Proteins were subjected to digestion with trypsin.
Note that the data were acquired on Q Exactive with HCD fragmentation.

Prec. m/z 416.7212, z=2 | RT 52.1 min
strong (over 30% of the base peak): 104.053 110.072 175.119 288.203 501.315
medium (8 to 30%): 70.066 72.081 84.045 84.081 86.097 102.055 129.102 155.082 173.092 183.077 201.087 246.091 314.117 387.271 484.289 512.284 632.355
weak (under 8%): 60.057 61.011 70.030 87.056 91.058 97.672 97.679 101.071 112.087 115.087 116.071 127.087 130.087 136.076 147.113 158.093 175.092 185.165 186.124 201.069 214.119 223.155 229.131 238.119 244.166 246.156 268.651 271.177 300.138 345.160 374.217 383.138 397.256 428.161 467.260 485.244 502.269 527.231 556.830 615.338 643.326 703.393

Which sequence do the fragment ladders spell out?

Precursor (2+) at m/z 416.7212: neutral mass 831.428 Da.

y ladder as read from the C-terminus, with water plus a proton (19.018) as the base:
y1 175.119: +156.101 = R
y2 288.203: +113.084 = L/I
y3 387.271: +99.068 = V
y4 501.315: +114.044 = N
y5 632.355: +131.040 = M
y6 703.393: +71.038 = A
Delta (MH+ - last y): 129.04 = E

The peptide matched here is EAMNVLR; its mass is calculated as 831.427 Da. The steps do not tell L from I, so the letters chosen there are not shown by the ladders.

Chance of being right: 99%
Explained peaks:
- 104.053: imm(M)
- 501.315: y4
- 175.119: y1
- 288.203: y2
- 86.097: imm(L/I)
- 173.092: a2
- 387.271: y3
- 632.355: y5
- 84.045: imm(E-18)
- 183.077: b2-18
- 102.055: a1
- 484.289: y4-17
- 246.091: int. MN
- 201.087: b2
- 314.117: b3-18
- 72.081: imm(V)
- 271.177: y2-17
- 158.093: y1-17
- 428.161: b4-18
- 186.124: int. NV-28
- 112.087: imm(R-17)
- 527.231: b5-18
- 703.393: y6
- 87.056: imm(N)
- 214.119: int. NV
- 345.160: int. MNV